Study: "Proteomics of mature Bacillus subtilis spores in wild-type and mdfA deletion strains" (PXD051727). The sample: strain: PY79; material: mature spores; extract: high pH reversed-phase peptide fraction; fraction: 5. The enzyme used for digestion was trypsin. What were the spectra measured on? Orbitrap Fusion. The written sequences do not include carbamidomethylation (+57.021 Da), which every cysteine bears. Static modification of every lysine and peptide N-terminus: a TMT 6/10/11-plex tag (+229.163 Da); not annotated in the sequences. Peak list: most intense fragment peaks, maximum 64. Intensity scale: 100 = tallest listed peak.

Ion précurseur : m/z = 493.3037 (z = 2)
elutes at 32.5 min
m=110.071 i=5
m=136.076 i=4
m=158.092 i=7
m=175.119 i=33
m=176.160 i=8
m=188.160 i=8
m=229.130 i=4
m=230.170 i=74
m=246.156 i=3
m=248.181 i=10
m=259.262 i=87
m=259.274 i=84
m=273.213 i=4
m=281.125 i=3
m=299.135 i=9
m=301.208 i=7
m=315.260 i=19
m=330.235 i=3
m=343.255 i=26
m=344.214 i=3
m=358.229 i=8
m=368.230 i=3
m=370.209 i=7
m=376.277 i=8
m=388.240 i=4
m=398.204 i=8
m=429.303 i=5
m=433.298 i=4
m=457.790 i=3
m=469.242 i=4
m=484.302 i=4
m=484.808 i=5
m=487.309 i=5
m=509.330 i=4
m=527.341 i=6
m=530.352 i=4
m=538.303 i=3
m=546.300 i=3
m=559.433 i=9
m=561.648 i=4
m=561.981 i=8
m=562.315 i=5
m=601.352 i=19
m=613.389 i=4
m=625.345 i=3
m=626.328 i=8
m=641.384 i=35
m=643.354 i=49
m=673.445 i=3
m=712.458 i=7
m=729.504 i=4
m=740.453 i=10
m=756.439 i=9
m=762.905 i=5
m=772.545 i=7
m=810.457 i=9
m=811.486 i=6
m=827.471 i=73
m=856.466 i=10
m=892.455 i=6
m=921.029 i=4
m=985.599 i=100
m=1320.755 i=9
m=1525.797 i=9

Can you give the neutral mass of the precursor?
984.593 Da, which is the difference m/z − 1.00728 multiplied by 2.

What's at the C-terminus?
R, arginine.

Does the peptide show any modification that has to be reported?
Nope.

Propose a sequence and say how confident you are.
LPSNVAR, 0.99

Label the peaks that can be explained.
y1-NH3	158.092
y1	175.119
y2-NH3	229.130
cleaved tag	230.170
y2	246.156
int(PSN-H2O)	281.125
int(PSN)	299.135
a1	315.260
b1	343.255
int(PSNV)	398.204
int(PSNVA)	469.242
p-H2O++	484.302
b3-H2O	509.330
b3	527.341
y5	546.300
a4	613.389
y6-H2O	625.345
y6-NH3	626.328
b4	641.384
y6	643.354
a5	712.458
b5	740.453
b6	811.486
p	985.599

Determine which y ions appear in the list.
y1, y2, y5 and y6.

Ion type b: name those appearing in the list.
b1, b3, b4, b5 and b6.

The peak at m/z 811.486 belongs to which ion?
The m/z 811.486 peak is b6, meaning the first 6 residues (LPSNVA), charge 1+.

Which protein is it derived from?
Teichuronic acid biosynthesis protein TuaE (tuaE, O32270), residues 342 to 348.